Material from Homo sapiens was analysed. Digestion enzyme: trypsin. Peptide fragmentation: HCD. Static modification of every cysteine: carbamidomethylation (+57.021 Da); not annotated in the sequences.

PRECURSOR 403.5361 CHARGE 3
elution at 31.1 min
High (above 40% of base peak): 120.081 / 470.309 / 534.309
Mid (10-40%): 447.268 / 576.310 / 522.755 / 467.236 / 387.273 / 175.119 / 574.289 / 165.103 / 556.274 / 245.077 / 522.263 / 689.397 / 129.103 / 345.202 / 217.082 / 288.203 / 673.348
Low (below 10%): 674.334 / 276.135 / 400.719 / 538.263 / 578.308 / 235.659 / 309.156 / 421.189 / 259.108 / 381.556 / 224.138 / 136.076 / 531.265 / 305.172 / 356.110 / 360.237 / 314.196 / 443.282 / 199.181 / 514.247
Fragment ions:
y(1) +R	175.119
y(3) +GK	360.237
y(4) +S	447.268
y(4)(2+)	224.138
y(5) +E	576.310
y(6) +L	689.397
y(6)(2+)	345.202
y(8)(2+) +DE	467.236
y(9)(2+) +Q	531.265
b(2) +FQ	276.135
y(7)-H2O(2+)	400.719
y(9)-H2O(2+)	522.263
y(9)-NH3(2+)	522.755
b(2)-NH3	259.108
int(ES)	217.082
int(DE)	245.077
Imm-F	120.081
Rank 1: FQDELESGKR
Conf.: 0.99
PTMs: none
Calculated mass: 1207.5833 Da
Precursor error: +2.6 ppm
Bonds covered: 7 of 9
Source protein: U2 snRNP-associated SURP motif-containing protein (U2SURP, O15042)
Protein's organism: Homo sapiens
Residues whose order the peaks leave open: D3-E4, G8-K9